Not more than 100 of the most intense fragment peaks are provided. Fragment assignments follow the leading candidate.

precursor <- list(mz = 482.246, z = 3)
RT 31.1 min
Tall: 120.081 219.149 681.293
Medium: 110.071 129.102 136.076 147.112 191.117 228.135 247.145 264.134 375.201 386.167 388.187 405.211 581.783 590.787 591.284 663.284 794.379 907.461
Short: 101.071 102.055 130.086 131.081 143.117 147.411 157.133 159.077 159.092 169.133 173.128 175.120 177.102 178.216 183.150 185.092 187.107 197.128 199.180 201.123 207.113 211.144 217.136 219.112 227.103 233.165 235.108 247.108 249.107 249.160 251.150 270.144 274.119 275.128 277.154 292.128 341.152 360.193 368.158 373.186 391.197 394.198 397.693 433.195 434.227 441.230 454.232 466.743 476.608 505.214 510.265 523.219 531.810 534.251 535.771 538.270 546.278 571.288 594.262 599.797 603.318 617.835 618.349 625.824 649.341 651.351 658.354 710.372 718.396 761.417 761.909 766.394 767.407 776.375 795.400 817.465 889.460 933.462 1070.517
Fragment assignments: 249.107 y_2 +TE; 386.167 y_3 +H; 523.219 y_4 +H; 594.262 y_5 +A; 681.293 y_6 +S; 341.152 y_6 2+; 794.379 y_7 +I; 397.693 y_7 2+; 907.461 y_8 +L; 454.232 y_8 2+; 1070.517 y_9 +Y; 535.771 y_9 2+; 599.797 y_10 2+ +Q; 247.145 b_2 +FV; 375.201 b_3 +Q; 538.270 b_4 +Y; 651.351 b_5 +L; 649.341 b_11 2+; 368.158 y_3-H2O; 505.214 y_4-H2O; 663.284 y_6-H2O; 776.375 y_7-H2O; 889.460 y_8-H2O; 590.787 y_10-H2O 2+; 591.284 y_10-NH3 2+; 219.149 a_2; 510.265 a_4; 131.081 int(SA-CO); 159.077 int(SA); 173.128 int(IS-CO); 201.123 int(IS); 228.135 int(VQ); 249.160 int(YL-CO); 264.134 int(QY-CO); 275.128 int(HH); 277.154 int(YL); 292.128 int(QY); 391.197 int(VQY); 405.211 int(QYL); 433.195 int(SAHH); 101.071 Imm-Q; 102.055 Imm-E; 110.071 Imm-H; 120.081 Imm-F; 136.076 Imm-Y
Putative peptide: FVQYLISAHHTE - 0.99
Modifications: none | Backbone bonds with an ion: 10 of 11 | Precursor neutral mass: 1443.716 Da | Specificity: one end was not made by the enzyme | Order taken from the database: F1-V2

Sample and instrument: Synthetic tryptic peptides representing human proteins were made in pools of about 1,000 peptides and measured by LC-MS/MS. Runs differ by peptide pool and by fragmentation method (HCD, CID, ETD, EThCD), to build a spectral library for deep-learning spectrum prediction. The sample: run type: standard; material: synthetic tryptic peptide pool. The instrument in this experiment was Orbitrap Fusion ETD; ions were fragmented by HCD. No biological sample was used; the peptides were synthesised.